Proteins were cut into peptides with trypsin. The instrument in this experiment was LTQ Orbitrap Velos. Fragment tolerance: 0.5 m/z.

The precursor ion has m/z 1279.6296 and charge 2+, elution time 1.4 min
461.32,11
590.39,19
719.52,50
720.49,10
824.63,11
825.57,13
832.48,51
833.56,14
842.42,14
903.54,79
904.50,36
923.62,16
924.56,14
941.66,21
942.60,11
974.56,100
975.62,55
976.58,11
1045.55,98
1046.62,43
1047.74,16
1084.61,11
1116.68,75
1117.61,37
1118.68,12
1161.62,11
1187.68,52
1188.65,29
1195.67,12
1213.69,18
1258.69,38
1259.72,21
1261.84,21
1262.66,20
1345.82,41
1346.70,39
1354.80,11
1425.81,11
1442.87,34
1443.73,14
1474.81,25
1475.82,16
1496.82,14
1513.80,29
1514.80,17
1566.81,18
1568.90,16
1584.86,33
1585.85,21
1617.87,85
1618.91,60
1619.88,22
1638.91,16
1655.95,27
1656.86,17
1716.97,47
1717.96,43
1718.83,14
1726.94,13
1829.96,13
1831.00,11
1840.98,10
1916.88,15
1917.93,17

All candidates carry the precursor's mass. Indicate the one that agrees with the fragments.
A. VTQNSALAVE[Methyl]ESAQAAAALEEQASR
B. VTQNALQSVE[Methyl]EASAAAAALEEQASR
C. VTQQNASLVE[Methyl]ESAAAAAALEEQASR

Answer: C
Series b and y, matched ions: 13 for A, 22 for B and 25 for C.

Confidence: 85%
Annotated peaks: 461.32 is y4 | 590.39 is y5 | 719.52 is y6 | 832.48 is y7 | 903.54 is y8 | 974.56 is y9 | 1045.55 is y10 | 1116.68 is y11 | 1187.68 is y12 | 1258.69 is y13 | 1345.82 is y14 | 1474.81 is y15 | 1617.87 is y16 | 1716.97 is y17 | 1829.96 is y18 | 842.42 is b8 | 941.66 is b9 | 1084.61 is b10 | 1213.69 is b11 | 1442.87 is b14 | 1513.80 is b15 | 1584.86 is b16 | 1655.95 is b17 | 1726.94 is b18 | 824.63 is b8-H2O | 825.57 is b8-NH3 | 923.62 is b9-H2O | 1195.67 is b11-H2O | 1354.80 is b13-NH3 | 1425.81 is b14-NH3 | 1496.82 is b15-NH3 | 1566.81 is b16-H2O | 1638.91 is b17-NH3 | 720.49 is y6 isotope | 833.56 is y7 isotope | 904.50 is y8 isotope | 942.60 is b9 isotope | 975.62 is y9 isotope | 1046.62 is y10 isotope | 1117.61 is y11 isotope | 1188.65 is y12 isotope | 1259.72 is y13 isotope | 1346.70 is y14 isotope | 1443.73 is b14 isotope | 1475.82 is y15 isotope | 1514.80 is b15 isotope | 1585.85 is b16 isotope | 1618.91 is y16 isotope | 1656.86 is b17 isotope | 1717.96 is y17 isotope | 1831.00 is y18 isotope